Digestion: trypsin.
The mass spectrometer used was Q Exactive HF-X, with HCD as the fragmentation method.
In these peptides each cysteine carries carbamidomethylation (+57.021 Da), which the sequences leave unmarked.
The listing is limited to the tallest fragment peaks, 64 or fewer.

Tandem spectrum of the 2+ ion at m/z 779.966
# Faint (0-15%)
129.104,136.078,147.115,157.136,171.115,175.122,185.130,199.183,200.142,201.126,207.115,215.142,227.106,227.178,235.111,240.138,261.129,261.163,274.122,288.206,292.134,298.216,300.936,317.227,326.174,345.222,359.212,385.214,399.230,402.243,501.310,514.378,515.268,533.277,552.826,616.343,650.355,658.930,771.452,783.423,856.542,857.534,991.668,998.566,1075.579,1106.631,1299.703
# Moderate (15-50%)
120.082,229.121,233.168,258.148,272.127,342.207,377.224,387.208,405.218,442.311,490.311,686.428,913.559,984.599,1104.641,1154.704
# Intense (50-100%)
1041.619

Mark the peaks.
175.122 y1
288.206 y2
514.378 y4
686.428 y6
856.542 y8
913.559 y9
984.599 y10
1041.619 y11
1154.704 y12
171.115 b2
258.148 b3
405.218 b4
240.138 b3-H2O
387.208 b4-H2O
377.224 a4
771.452 p-NH3 2+
199.183 int II-CO
201.126 int DI-CO
207.115 int SF-CO
227.178 int II
229.121 int DI
233.168 int FI-CO
235.111 int SF
261.163 int FI
274.122 int GSF-H2O
292.134 int GSF
342.207 int DII
399.230 int LGDI
120.082 imm(F)

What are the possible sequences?
IGSFIGAGGLGDIIIR
How sure: confident
Other candidates: none close